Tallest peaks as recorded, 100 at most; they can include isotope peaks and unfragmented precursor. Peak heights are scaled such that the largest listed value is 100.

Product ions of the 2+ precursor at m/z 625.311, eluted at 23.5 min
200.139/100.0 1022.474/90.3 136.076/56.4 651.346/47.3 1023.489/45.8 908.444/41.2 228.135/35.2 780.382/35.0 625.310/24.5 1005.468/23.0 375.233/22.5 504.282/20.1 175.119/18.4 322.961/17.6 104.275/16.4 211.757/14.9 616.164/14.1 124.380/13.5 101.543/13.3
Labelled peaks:
y1+: 175.119
a2+: 200.139
b2+: 228.135
y3+: 375.233
y4+: 504.282
prec++: 625.310
y5+: 651.346
y6+: 780.382
y7+: 908.444
y8-NH3+: 1005.468
y8+: 1022.474
Candidate sequences: {"NLNQEFESIR": 0.99}
Mods: none
Chemical formula: C53H84N16O19
Matched intensity: 70%
Bonds covered: 7 of 9
Observed mass: 1248.607 Da
Order not fixed by the main ion series: N1-L2, S8-I9

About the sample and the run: The material is from Eubacterium maltosivorans. Sample conditions: material: cells; medium: basal medium with 2.5 g/L peptone and 2.5 g/L yeast extract; time: late exponential phase. Digestion: trypsin. Instrument: Orbitrap Exploris 480; fragmentation: HCD.